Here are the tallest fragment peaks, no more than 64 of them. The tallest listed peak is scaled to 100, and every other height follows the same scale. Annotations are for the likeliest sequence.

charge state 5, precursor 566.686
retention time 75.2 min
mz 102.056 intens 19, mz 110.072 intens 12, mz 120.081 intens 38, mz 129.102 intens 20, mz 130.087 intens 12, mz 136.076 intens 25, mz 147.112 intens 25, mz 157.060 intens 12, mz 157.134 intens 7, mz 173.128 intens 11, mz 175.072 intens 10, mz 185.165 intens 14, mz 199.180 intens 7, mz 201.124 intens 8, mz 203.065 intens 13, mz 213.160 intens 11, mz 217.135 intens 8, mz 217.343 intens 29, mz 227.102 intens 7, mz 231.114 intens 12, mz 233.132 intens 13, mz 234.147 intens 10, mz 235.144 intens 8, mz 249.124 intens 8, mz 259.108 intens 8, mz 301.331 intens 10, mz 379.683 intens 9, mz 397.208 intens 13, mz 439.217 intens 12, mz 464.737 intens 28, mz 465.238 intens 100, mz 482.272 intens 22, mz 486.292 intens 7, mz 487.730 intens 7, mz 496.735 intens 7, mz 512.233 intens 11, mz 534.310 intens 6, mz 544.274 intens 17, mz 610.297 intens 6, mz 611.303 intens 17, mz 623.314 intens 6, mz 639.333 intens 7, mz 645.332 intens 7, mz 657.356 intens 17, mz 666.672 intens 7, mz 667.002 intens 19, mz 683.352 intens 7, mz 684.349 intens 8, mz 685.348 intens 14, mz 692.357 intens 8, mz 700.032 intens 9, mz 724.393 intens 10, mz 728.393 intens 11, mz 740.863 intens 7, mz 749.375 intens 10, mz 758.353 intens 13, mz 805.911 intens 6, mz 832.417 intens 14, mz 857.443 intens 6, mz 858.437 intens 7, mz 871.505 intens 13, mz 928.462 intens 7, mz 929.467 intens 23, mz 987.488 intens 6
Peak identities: 147.11 y1+ +K, 234.15 y2+ +S, 397.21 y3+ +Y, 512.23 y4+ +D, 611.30 y5+ +V, 724.39 y6+ +L, 692.36 y12++, 749.38 y13++ +N, 805.91 y14++ +L, 227.10 b2+ +PE, 758.35 b6+, 379.68 b6++, 496.74 b8++ +FS, 610.30 b10++ +LN, 928.46 b16++, 129.10 y1-H2O+, 130.09 y1-NH3+, 683.35 y12-H2O++, 740.86 y13-NH3++, 487.73 b8-H2O++, 544.27 b9-H2O++, 102.06 immonium E, 110.07 immonium H, 120.08 immonium F, 136.08 immonium Y
Proposed peptide: PERFNNFSLNLNTNHGHILVDYSK (prob. 99%)
Modified residues: none; Molecular formula: C126H189N37O38; Calculated monoisotopic mass: 2828.3994 Da; Cleavages seen: 13 of 23; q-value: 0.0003; Order not shown by the fragments: P1-E2, R3-N6, F7-S8, L9-N10, T13-G16, H17-I18

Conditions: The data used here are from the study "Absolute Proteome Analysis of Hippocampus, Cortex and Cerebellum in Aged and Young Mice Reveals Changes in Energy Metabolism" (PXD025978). Species: Mus musculus. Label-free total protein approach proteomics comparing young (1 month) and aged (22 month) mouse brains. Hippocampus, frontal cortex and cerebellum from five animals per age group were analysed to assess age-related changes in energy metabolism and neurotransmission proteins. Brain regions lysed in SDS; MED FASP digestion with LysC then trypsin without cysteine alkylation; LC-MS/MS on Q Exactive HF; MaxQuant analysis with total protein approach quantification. Conditions of this sample: strain: C57BL/10J; extract: SDS lysate, MED FASP LysC and trypsin digest. Protease for the digest: trypsin. The measurements used Q Exactive HF as the mass spectrometer and HCD for fragmentation.